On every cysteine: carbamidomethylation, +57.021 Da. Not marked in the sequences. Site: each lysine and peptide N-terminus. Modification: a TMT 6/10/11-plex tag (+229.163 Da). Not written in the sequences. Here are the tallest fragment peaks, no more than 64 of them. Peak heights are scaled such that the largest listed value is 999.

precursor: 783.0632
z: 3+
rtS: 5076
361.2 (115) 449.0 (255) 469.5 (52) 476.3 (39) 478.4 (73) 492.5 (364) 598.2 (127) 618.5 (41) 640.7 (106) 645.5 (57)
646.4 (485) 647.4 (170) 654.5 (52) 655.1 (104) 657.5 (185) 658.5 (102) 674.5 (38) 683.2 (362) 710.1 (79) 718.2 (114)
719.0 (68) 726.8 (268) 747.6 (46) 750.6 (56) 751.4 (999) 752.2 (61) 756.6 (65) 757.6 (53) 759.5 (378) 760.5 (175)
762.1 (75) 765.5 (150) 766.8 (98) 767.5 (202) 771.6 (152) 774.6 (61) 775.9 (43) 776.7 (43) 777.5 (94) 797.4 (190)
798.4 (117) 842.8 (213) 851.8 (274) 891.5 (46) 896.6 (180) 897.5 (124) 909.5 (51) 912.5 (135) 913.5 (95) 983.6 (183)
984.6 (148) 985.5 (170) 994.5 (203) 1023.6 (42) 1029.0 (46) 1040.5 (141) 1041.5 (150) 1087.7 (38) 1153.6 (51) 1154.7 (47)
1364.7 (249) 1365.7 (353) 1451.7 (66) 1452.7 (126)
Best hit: SLSEIHSPNIQDSSFDSVR - very high
PTMs: only the fixed ones; Molecular formula: C97[13C]4H160N27[15N]O36; Precursor mass error: +1.0 ppm; Share of listed intensity explained: 52%; Bonds covered: 10 of 18; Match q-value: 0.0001; Precursor neutral mass: 2346.168 Da; Order taken from the database: S1-E4, P8-N9, S13-F15, S17-R19
Peaks accounted for: 361.2 [y(3)], 449.0 [b(6)²⁺], 476.3 [y(4)], 492.5 [b(7)²⁺], 598.2 [b(9)²⁺], 618.5 [a(4)], 645.5 [b(10)-H2O²⁺], 646.4 [b(4)], 647.4 [b(4) iso1], 654.5 [b(10)²⁺], 683.2 [y(12)²⁺], 726.8 [y(13)²⁺], 759.5 [b(5)], 760.5 [b(5) iso1], 775.9 [b(12)²⁺], 777.5 [prec-H2O³⁺], 797.4 [y(7)], 798.4 [y(7) iso1], 851.8 [y(15)²⁺], 896.6 [b(6)], 897.5 [b(6) iso1], 912.5 [y(8)], 913.5 [y(8) iso1], 983.6 [b(7)], 1023.6 [y(9)-NH3], 1040.5 [y(9)], 1153.6 [y(10)], 1154.7 [y(10) iso1], 1364.7 [y(12)], 1451.7 [y(13)]

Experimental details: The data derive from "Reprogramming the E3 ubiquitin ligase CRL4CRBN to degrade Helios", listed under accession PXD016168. Sample: Homo sapiens. Sample details: run type: fraction series; strain: Jurkat; material: cells; health: T-cell acute lymphoblastic leukemia cell line; time: 4 hours; tmt channels: vehicle (DMSO) x3, ALV1 1 µM, ALV2 1 µM; fraction: 11. The protease here was trypsin. Note that the data were acquired on Orbitrap Fusion Lumos with CID fragmentation. Fragment m/z values are accurate only to about 0.5.